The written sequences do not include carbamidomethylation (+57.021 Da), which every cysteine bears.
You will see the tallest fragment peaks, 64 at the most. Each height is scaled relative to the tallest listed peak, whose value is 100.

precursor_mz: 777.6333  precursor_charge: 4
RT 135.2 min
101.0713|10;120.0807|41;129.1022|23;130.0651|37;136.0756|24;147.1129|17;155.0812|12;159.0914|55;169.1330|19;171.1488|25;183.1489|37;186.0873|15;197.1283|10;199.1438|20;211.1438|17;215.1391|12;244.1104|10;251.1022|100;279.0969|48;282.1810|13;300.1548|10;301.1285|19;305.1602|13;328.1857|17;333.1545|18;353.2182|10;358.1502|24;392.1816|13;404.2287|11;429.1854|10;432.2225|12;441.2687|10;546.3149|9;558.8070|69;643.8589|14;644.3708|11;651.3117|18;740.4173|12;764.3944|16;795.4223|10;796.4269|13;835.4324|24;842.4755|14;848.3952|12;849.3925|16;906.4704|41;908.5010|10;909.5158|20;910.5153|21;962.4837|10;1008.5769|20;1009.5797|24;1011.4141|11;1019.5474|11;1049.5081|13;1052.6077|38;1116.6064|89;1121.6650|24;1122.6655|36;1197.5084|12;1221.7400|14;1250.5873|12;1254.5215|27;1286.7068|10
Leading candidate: DYLM(+15.99)STHFWGPVANWGLPIAAINDM(+15.99)KK
Reliability: secure
Chemical formula: C143H211N35O39S2 | Calculated monoisotopic mass: 3106.5045 Da | Mass error: -0.1 ppm | Matched intensity: 66% | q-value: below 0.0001 | Organism: Mus musculus | Precursor neutral mass: 3106.504 Da | Residues whose order the peaks leave open: D1-Y2, M4-F8, P11-W15, G16-L17, N23-K26
Fragment assignments:
y1 +K: 147.1129
y5: 651.3117
y6 +I: 764.3944
y7 +A: 835.4324
y8 +A: 906.4704
y9 +I: 1019.5474
y10 +P: 1116.6064
y10++: 558.8070
y12 +GL: 1286.7068
y12++: 643.8589
b2 +DY: 279.0969
b3 +L: 392.1816
b8: 1011.4141
b9 +W: 1197.5084
b10 +G: 1254.5215
y1-H2O: 129.1022
y3-H2O: 404.2287
y8-CH4SO: 842.4755
y10-CH4SO: 1052.6077
a2: 251.1022
int(GP): 155.0812
int(PV-CO): 169.1330
int(LP-CO): 183.1489
int(AN): 186.0873
int(PV): 197.1283
int(LP): 211.1438
int(PIA): 282.1810
int(NW): 301.1285
int(PIAA): 353.2182
int(NWG): 358.1502
int(ANWG): 429.1854
Imm-F: 120.0807
Imm-Y: 136.0756
Imm-W: 159.0914

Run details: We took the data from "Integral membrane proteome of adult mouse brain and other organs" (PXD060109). Source species: Mus musculus. The sample: genotype: wild type; material: kidney; extract: integral membrane fraction (carbonate-extracted); time: adult. enzyme=trypsin.